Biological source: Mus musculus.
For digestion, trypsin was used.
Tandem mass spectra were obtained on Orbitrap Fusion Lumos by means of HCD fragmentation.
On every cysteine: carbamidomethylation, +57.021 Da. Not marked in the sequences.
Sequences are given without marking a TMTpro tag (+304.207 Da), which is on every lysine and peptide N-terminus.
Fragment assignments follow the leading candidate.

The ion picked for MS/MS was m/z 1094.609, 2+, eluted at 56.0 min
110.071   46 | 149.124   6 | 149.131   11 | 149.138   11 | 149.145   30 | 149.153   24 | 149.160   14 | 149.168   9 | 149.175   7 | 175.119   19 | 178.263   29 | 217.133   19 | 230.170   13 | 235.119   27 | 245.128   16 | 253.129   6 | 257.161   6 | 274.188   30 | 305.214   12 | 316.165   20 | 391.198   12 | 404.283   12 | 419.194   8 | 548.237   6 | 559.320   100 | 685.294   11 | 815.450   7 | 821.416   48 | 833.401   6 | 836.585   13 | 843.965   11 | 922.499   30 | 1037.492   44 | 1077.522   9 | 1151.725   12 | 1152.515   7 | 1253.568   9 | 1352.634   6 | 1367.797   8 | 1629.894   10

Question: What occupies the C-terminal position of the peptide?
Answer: Arginine (R)

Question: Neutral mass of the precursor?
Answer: The m/z less the proton mass (1.00728), all multiplied by 2, is 2187.203 Da.

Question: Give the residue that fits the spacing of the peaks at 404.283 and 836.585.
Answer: The gap equals 432.302 and corresponds to lysine (K) with a TMTpro tag, which has a residue mass of 432.302.

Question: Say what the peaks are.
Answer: y1 (175.119), y2 (274.188), y5 (559.320), y7 (821.416), y9 (1037.492), y10 (1152.515), y11 (1253.568), y12 (1352.634), b1 (404.283), b2 (836.585), b5 (1151.725), b7 (1367.797), b9 (1629.894), b9++ (815.450), b10++ (843.965), y2-NH3 (257.161), internal-FDGV (419.194), tag ion (305.214)

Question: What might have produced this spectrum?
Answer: VKVTDTDFDGVEVR (prob. 0.99)

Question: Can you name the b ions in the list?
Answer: b1, b2, b5, b7, b9 and b10.